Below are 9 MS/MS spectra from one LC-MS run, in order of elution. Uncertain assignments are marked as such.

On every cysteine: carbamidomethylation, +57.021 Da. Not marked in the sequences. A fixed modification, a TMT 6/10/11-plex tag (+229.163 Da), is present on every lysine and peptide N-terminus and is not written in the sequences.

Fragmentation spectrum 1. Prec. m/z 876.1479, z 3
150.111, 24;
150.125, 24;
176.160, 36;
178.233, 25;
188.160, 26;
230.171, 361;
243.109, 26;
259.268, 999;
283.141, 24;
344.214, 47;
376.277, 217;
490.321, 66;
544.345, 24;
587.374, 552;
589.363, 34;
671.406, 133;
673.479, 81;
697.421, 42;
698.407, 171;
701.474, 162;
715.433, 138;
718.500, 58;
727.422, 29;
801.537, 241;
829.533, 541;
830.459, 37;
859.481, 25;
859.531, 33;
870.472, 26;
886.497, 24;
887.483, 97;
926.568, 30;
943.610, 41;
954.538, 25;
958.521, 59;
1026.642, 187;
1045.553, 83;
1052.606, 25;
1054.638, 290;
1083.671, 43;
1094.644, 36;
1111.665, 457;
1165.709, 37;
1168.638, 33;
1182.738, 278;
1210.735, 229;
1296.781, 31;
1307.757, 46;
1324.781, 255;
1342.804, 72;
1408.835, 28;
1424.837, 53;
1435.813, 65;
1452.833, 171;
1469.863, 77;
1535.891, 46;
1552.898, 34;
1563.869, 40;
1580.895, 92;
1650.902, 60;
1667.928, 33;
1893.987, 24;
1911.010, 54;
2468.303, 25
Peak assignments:
y(1)	376.277
y(2)	490.321
y(3)	587.374
y(4)	715.433
y(5)	830.459
y(6)	887.483
y(7)	958.521
y(8)	1045.553
b(1)	344.214
b(2)	701.474
b(3)	829.533
b(5)	1054.638
b(6)	1111.665
b(7)	1210.735
b(8)	1324.781
b(9)	1452.833
b(12)++	870.472
y(4)-H2O	697.421
y(4)-NH3	698.407
b(6)-NH3	1094.644
b(8)-NH3	1307.757
b(9)-NH3	1435.813
b(10)-H2O	1563.869
b(11)-H2O	1650.902
b(14)-H2O	1893.987
a(2)	673.479
a(3)	801.537
a(6)	1083.671
a(7)	1182.738
a(8)	1296.781
a(9)	1424.837
NQ internal	243.109
PQG internal	283.141
tag ion	230.171
Proposed sequence: NKQPQGVNQQ(+0.98)SAGN(+0.98)QPNK
How sure: 70%
Other candidates: NKQPQGVNQ(+0.98)QSAGN(+0.98)QPNK (confidence 25%)
Too few site-determining ions to place the modification firmly.
Protein's organism: Bacillus subtilis

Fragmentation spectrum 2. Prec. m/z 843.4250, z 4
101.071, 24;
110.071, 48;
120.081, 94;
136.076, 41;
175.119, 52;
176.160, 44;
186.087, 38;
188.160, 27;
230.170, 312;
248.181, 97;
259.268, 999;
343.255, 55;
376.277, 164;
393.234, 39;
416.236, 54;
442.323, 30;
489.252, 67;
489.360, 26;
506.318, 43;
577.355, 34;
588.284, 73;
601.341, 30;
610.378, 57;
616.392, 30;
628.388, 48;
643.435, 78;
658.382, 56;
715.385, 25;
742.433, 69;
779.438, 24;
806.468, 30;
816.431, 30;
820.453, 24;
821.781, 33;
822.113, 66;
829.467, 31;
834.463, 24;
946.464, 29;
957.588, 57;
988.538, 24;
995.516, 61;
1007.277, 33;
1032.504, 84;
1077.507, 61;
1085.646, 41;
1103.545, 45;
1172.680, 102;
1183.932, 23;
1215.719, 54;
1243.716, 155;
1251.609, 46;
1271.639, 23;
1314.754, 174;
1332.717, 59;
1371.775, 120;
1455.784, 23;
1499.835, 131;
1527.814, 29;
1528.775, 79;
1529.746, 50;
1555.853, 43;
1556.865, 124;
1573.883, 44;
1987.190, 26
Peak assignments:
y(1)	175.119
y(5)	601.341
y(6)	715.385
y(7)	816.431
y(9)	1032.504
y(10)	1103.545
b(4)	957.588
b(5)	1085.646
b(6)	1172.680
b(7)	1243.716
b(8)	1314.754
b(9)	1371.775
b(10)	1499.835
b(11)	1556.865
a(7)	1215.719
imm. Q	101.071
imm. F	120.081
tag ion	230.170
Proposed sequence: KQNQQSAAGQGQ(+0.98)FGTEFASETNAQQVR as its M+1 isotope
How sure: 80%
Other candidates: KQNQQSAAGQ(+0.98)GQFGTEFASETNAQQVR as its M+1 isotope (confidence 5%)
Protein's organism: Bacillus subtilis

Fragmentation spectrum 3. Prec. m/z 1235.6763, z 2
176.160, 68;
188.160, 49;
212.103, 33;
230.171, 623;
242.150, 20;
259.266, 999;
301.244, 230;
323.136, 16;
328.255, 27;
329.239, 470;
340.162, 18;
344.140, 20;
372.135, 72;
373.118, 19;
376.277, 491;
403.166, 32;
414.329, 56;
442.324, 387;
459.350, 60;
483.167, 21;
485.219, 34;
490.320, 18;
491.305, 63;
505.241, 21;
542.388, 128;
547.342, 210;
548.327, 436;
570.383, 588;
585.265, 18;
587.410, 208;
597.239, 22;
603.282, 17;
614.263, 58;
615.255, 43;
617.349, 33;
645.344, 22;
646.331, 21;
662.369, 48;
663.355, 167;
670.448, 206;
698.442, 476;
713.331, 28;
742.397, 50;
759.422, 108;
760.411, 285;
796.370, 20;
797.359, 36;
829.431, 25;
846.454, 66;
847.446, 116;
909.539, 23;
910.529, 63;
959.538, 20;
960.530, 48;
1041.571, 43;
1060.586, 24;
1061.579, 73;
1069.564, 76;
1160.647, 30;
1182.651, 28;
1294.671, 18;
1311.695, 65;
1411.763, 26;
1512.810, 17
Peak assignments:
y(1)	376.277
y(2)	491.305
y(3)	548.327
y(4)	662.369
y(5)	759.422
y(6)	846.454
y(7)	959.538
y(8)	1060.586
b(1)	329.239
b(2)	442.324
b(3)	570.383
b(4)	698.442
b(6)	909.539
b(7)	1069.564
b(8)	1182.651
b(9)	1311.695
y(4)-NH3	645.344
y(5)-NH3	742.397
y(6)-NH3	829.431
b(9)-NH3	1294.671
a(1)	301.244
a(2)	414.329
a(3)	542.388
a(4)	670.448
a(7)	1041.571
PN internal	212.103
LQ internal	242.150
QPN internal	340.162
PNC internal	372.135
CLE internal	403.166
PNCL internal	485.219
PNCLE internal	614.263
PNCLEV internal	713.331
tag ion	230.171
Proposed sequence: VLQQPNCLEVTISPNGN(+0.98)K
How sure: 55%
Other candidates: VLQQPNCLEVTISPN(+0.98)GNK (confidence 45%)
Too few site-determining ions to place the modification firmly.
Protein's organism: Bacillus subtilis

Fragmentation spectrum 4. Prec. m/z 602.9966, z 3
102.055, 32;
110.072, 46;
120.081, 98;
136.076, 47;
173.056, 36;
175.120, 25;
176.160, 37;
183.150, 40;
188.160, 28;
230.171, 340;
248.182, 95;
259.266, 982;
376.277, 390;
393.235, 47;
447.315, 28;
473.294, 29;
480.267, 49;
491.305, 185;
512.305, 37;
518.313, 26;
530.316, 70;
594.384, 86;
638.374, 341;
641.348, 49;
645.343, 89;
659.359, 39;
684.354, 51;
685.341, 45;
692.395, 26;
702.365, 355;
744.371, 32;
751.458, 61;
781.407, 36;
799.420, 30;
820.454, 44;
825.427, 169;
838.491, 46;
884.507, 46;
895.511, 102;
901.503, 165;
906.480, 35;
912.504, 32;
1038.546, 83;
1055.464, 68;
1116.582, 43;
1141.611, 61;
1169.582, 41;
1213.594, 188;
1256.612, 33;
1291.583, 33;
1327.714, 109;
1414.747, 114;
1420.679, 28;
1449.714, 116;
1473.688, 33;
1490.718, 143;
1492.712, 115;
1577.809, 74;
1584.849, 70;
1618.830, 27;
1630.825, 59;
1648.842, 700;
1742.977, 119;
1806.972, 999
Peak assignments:
y(1)	376.277
y(2)	447.315
y(3)	594.384
y(6)	901.503
y(10)	1327.714
y(11)	1414.747
b(1)	393.235
b(2)	480.267
b(6)	906.480
b(9)	1213.594
precursor	1806.972
imm. E	102.055
imm. F	120.081
imm. Y	136.076
tag ion	230.171
Proposed sequence: YSPISELGDFAK with a sodium ion in place of a proton (+21.982 Da); the site is not settled
How sure: 90%
Protein's organism: Bacillus subtilis

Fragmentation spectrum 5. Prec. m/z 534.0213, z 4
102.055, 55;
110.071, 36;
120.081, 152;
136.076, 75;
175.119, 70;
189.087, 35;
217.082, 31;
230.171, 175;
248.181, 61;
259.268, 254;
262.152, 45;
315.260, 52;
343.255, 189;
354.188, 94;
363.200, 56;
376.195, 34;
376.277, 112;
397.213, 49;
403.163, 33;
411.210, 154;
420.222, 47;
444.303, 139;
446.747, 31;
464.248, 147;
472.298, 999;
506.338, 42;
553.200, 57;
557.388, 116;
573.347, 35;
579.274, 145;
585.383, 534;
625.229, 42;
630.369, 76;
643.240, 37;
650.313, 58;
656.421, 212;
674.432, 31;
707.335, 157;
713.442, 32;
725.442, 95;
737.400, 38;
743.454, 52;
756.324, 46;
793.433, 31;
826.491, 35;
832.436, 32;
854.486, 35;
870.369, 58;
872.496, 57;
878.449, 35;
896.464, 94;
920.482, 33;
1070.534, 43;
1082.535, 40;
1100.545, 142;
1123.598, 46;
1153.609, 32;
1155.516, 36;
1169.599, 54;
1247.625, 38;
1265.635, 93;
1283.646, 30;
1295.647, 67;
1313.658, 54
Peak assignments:
y(1)	175.119
y(2)	262.152
y(3)	363.200
y(4)	464.248
y(5)	579.274
y(6)	650.313
y(7)	707.335
b(1)	343.255
b(2)	472.298
b(3)	585.383
b(4)	656.421
b(5)	743.454
b(8)	1100.545
b(10)	1313.658
b(5)-H2O	725.442
b(6)-H2O	878.449
b(8)-H2O	1082.535
b(10)-H2O	1295.647
a(1)	315.260
a(2)	444.303
a(3)	557.388
TS internal	189.087
DT internal	217.082
imm. E	102.055
imm. F	120.081
tag ion	230.171
Proposed sequence: LEIASEFGVNLGADTTSR + an aluminium ion in place of three protons (+23.958 Da) (site open)
How sure: 90%

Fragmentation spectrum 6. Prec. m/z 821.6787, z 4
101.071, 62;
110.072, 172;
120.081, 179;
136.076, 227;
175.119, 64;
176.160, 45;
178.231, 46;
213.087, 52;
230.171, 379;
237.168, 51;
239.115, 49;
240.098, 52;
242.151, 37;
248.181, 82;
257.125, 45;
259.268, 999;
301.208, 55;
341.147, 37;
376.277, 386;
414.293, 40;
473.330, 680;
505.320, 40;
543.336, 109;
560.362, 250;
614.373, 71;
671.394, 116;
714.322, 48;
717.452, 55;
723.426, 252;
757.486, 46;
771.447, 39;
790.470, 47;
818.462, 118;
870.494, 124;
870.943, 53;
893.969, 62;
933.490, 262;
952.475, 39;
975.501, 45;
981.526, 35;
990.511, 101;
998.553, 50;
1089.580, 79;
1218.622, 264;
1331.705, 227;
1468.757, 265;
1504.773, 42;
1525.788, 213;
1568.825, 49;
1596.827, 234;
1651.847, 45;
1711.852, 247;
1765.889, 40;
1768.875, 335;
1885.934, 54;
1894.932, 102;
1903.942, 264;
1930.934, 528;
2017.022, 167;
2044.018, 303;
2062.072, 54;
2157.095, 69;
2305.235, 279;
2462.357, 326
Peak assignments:
y(1)	376.277
y(2)	473.330
y(2)++	237.168
y(3)	560.362
y(4)	723.426
y(5)	870.494
y(6)	998.553
b(1)	301.208
b(2)	414.293
b(3)	543.336
b(4)	614.373
b(5)	671.394
b(6)	818.462
b(7)	933.490
b(8)	990.511
b(9)	1089.580
b(10)	1218.622
b(11)	1331.705
b(12)	1468.757
b(13)	1525.788
b(14)	1596.827
b(15)	1711.852
b(16)	1768.875
y(6)-NH3	981.526
a(6)	790.470
a(14)	1568.825
IQ internal	242.151
QQ internal	257.125
imm. Q	101.071
imm. H	110.072
imm. F	120.081
imm. Y	136.076
tag ion	230.171
Proposed sequence: AIEAGFDGVEIHGAN(+0.98)GYLIQQFYSPK
How sure: 90%
PTMs: deamidation on N15; Error: -3.3 ppm; Explained intensity: 58%; Protein's organism: Bacillus subtilis

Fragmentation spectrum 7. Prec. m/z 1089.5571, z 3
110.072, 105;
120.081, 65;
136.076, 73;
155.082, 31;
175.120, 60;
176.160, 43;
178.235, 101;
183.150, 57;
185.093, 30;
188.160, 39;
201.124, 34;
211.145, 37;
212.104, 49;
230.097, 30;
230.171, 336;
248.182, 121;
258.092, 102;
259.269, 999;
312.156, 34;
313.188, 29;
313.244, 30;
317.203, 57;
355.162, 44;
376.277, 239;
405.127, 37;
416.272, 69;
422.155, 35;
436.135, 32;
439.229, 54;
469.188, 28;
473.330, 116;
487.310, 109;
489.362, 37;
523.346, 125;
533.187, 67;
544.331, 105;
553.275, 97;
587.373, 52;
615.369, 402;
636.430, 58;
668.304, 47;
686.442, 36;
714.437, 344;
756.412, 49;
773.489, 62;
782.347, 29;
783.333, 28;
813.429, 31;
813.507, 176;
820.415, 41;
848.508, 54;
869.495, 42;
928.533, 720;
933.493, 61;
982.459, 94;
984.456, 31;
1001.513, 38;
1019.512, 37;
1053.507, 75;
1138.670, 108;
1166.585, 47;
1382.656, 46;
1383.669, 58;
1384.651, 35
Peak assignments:
y(1)	175.120
y(3)	439.229
y(4)	553.275
y(5)	668.304
y(6)	782.347
y(8)	982.459
y(9)	1053.507
y(10)	1166.585
y(12)	1382.656
b(1)	317.203
b(2)	416.272
b(3)	487.310
b(4)	544.331
b(5)	615.369
b(6)	714.437
b(7)	813.507
b(8)	928.533
b(10)	1138.670
a(5)	587.373
a(6)	686.442
PL-CO internal	183.150
SL internal	201.124
PL internal	211.145
PC-CO internal	230.097
PC internal	258.092
VDP internal	312.156
PCM(+15.99) internal	405.127
CM(+15.99)Q internal	436.135
PCM(+15.99)Q internal	533.187
imm. Y	136.076
tag ion	230.171
y(12) 13C	1383.669
Proposed sequence: SVAGAVVDPLLPCM(+15.99)QVSELASLNN(+0.98)NTYR as its M+2 isotope
How sure: 85%
PTMs: oxidation on M14 and deamidation on N24; Explained intensity: 56%; Protein's organism: Bacillus subtilis

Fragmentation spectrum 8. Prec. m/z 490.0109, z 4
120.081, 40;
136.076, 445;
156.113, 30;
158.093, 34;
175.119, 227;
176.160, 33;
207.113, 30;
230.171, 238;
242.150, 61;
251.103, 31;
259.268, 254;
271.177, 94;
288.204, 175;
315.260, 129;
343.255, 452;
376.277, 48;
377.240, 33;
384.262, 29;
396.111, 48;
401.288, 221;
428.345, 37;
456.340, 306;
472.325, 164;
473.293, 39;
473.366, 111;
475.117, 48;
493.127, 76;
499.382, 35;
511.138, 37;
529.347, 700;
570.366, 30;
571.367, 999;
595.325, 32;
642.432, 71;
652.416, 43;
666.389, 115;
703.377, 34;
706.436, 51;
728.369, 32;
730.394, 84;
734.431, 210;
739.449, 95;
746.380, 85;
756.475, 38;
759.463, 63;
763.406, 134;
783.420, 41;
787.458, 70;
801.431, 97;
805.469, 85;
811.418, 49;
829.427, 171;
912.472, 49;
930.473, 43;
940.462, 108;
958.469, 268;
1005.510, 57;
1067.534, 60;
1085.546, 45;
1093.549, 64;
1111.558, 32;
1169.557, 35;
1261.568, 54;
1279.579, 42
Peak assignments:
y(1)	175.119
y(2)	288.204
y(3)	401.288
y(4)	472.325
y(5)	529.347
y(6)	642.432
y(7)	756.475
b(1)	343.255
b(2)	456.340
b(3)	595.325
b(5)	829.427
b(6)	958.469
y(1)-NH3	158.093
y(2)-NH3	271.177
y(3)-NH3	384.262
y(7)-NH3	739.449
b(5)-H2O	811.418
b(6)-H2O	940.462
a(1)	315.260
a(2)	428.345
a(5)	801.431
a(6)	930.473
IGA internal	242.150
imm. Y	136.076
tag ion	230.171
Proposed sequence: LLDYAEAGDNIGALLR with an aluminium ion in place of three protons (+23.958 Da); the site is not settled
How sure: 90%
Protein's organism: Bacillus subtilis

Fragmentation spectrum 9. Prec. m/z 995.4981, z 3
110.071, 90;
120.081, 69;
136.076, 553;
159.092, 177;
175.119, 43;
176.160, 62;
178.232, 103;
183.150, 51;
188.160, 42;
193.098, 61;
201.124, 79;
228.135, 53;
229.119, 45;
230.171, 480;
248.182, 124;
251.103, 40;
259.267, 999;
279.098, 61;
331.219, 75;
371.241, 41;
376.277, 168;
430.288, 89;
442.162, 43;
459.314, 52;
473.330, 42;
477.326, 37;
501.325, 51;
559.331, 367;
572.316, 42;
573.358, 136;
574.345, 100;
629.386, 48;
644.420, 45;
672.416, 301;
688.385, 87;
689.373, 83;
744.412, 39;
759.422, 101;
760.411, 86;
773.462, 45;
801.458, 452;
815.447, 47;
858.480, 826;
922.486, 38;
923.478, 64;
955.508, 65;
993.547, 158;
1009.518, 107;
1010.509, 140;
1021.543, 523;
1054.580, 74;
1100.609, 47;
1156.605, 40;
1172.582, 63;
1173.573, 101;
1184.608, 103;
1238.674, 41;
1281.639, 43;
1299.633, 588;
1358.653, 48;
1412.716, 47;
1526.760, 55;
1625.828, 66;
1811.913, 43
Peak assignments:
y(1)	376.277
y(2)	477.326
y(3)	574.345
y(4)	689.373
y(5)	760.411
y(6)	923.478
y(7)	1010.509
y(8)	1173.573
b(1)	331.219
b(2)	430.288
b(3)	559.331
b(4)	672.416
b(5)	801.458
b(6)	858.480
b(7)	1021.543
b(8)	1184.608
b(9)	1299.633
b(10)	1412.716
b(11)	1526.760
b(12)	1625.828
b(13)	1811.913
y(2)-H2O	459.314
a(4)	644.420
a(5)	773.462
a(7)	993.547
a(8)	1156.605
VE-CO internal	201.124
IN internal	228.135
VE internal	229.119
YS internal	251.103
YD internal	279.098
YYD internal	442.162
imm. Y	136.076
imm. W	159.092
tag ion	230.171
Proposed sequence: TVEIEGYYDINVWYSYADN(-17.03)TK
How sure: 60%

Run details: The sample under study is from Bacillus subtilis PY79. Recorded for this sample: strain: PY79; material: mature spores; extract: high pH reversed-phase peptide fraction; fraction: 4. Digested with trypsin. MS used: Orbitrap Fusion.